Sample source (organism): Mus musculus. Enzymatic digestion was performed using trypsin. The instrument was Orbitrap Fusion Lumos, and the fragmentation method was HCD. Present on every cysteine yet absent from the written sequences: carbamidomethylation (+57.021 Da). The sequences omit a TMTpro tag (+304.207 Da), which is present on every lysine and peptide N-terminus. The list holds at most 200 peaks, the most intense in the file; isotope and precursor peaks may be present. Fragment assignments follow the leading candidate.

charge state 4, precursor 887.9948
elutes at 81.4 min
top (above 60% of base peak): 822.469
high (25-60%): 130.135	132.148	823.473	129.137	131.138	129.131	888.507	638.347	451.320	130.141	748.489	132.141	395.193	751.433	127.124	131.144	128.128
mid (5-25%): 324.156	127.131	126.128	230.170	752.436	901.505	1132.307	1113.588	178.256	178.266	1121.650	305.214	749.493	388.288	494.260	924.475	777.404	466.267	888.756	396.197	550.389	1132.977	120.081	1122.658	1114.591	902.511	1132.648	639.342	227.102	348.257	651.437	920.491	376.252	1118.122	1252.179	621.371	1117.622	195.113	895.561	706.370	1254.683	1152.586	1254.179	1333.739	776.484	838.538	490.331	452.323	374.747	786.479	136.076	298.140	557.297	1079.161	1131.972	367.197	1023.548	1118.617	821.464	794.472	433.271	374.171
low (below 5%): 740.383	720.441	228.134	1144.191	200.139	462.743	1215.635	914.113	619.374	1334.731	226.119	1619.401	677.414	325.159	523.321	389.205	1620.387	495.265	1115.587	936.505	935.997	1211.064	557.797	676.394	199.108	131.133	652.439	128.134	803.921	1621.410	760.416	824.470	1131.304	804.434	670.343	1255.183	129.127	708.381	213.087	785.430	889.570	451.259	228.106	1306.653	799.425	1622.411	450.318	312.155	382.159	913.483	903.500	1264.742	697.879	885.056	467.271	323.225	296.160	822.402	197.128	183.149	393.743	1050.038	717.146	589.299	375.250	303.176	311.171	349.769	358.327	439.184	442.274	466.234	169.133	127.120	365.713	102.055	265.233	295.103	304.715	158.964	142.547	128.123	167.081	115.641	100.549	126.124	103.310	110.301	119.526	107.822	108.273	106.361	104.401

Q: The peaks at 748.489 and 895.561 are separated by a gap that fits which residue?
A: Delta = 147.072; match: phenylalanine (F) (residue mass 147.068).

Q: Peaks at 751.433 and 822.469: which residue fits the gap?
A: A residue mass of 71.037, that of alanine (A), matches the observed gap of 71.036.

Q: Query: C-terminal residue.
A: It is lysine (K).

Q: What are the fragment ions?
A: 102.055: E immonium, 120.081: F immonium, 126.124: reporter ion, 126.128: reporter ion, 127.120: reporter ion, 127.124: reporter ion, 127.131: reporter ion, 128.123: reporter ion, 128.128: reporter ion, 128.134: reporter ion, 129.127: reporter ion, 129.131: reporter ion, 129.137: reporter ion, 130.135: reporter ion, 130.141: reporter ion, 131.133: reporter ion, 131.138: reporter ion, 131.144: reporter ion, 132.141: reporter ion, 132.148: reporter ion, 169.133: int. VP-CO, 195.113: int. PP, 197.128: int. VP, 199.108: int. PT, 213.087: int. DP, 226.119: int. PQ, 227.102: int. PE, 228.106: int. PE+i, 298.140: int. PEA, 305.214: cleaved tag, 324.156: int. PPE, 325.159: int. PPE+i, 348.257: a1, 374.171: int. PEF, 374.747: y4²⁺, 375.250: y4²⁺+i, 376.252: b1, 395.193: int. APPE, 396.197: int. APPE+i, 439.184: int. PDPE, 451.320: y1, 452.323: y1+i, 494.260: int. PPEAV, 495.265: int. PPEAV+i, 523.321: b2, 550.389: y2, 638.347: b3, 651.437: y3, 652.439: y3+i, 676.394: int. QKD, 748.489: y4, 749.493: y4+i, 751.433: b4, 752.436: b4+i, 760.416: int. KDPD, 786.479: int. PQQK, 794.472: a5, 822.469: b5, 823.473: b5+i, 824.470: b5+2i, 895.561: y5, 901.505: b6-H2O, 902.511: b6-H2O+i, 1117.622: y14²⁺, 1118.122: y14²⁺+i, 1118.617: y14²⁺+2i, 1121.650: y7, 1122.658: y7+i, 1254.179: b18-H2O²⁺, 1254.683: b18-H2O²⁺+i, 1255.183: b18-H2O²⁺+2i, 1333.739: y9, 1334.731: y9+i

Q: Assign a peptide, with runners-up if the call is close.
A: AFDLAPPEAVPQQKDPDPEFPTVK
Match probability: 0.99

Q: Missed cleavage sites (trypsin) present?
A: Uncut after K14; total 1.

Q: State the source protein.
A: Phosphopentomutase (Pgm2, Q7TSV4), residues 277 to 300.